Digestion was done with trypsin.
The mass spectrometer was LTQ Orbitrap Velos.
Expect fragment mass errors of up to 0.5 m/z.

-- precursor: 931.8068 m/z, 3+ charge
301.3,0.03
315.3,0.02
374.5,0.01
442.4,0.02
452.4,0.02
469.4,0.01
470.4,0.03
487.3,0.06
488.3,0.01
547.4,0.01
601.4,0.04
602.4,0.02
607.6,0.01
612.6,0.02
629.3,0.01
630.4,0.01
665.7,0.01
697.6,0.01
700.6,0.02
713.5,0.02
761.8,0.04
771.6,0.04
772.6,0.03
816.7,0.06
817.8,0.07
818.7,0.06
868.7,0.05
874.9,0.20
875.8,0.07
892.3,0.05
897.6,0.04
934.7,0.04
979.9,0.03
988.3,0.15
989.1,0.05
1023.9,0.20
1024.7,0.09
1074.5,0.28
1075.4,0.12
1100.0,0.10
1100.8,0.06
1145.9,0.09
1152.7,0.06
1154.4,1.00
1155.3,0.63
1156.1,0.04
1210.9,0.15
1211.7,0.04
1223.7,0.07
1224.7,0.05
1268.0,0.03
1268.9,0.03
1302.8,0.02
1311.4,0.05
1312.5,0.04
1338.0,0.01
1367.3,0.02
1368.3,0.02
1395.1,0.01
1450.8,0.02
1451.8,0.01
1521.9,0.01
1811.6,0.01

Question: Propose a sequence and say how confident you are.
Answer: ATSNIC(cam)TAQVLLANIASMYAVYHGPK [99%]

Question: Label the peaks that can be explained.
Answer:
470.4: b5-NH3
487.3: b5
488.3: b5 isotope
601.4: y5
602.4: y5 isotope
612.6: y11++
700.6: y6
761.8: y14++
771.6: y7
817.8: y15++
874.9: y16++ or y24+++
934.7: y8
988.3: y18++
1023.9: y19++
1074.5: y20++
1152.7: y10
1154.4: y21++
1210.9: y22++
1223.7: y11
1224.7: y11 isotope
1268.0: y23++
1311.4: y24++
1450.8: y13
1451.8: y13 isotope

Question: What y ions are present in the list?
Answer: y5, y6, y7, y8, y10, y11, y13, y14, y15, y18, y19, y20, y21, y22, y23 and y24.

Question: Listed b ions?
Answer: b5.